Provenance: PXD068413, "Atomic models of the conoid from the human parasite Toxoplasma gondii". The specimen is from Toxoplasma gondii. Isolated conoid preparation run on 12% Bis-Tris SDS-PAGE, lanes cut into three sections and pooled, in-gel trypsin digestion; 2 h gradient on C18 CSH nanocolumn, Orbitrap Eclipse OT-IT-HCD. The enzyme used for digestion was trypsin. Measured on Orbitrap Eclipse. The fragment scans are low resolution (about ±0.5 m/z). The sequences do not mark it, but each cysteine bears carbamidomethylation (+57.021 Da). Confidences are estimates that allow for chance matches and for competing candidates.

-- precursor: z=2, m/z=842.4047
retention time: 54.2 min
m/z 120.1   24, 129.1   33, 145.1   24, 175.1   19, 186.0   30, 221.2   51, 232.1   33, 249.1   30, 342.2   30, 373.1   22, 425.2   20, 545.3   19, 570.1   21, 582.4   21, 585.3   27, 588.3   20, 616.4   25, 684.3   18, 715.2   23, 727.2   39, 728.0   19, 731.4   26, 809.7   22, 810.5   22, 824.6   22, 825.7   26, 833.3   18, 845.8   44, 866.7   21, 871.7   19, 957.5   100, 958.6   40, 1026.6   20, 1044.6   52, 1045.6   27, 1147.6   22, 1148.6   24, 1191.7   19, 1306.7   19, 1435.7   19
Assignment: CALKDAPDYEFLNK
Reliability: very likely
Other possibilities: nothing close
Mods: only the fixed ones
Molecular formula: C75H114N18O24S
Error: -1.5 ppm
Backbone bonds with an ion: 3 of 13
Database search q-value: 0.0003
Order taken from the database: C1-A2, L3-D5, A6-E10, F11-K14
Peak identities:
727.2	y12²⁺
232.1	b2
588.3	b5
582.4	b10²⁺
129.1	y1-H2O
1435.7	y12-NH3
570.1	b5-H2O
833.3	parent-H2O²⁺
120.1	immonium F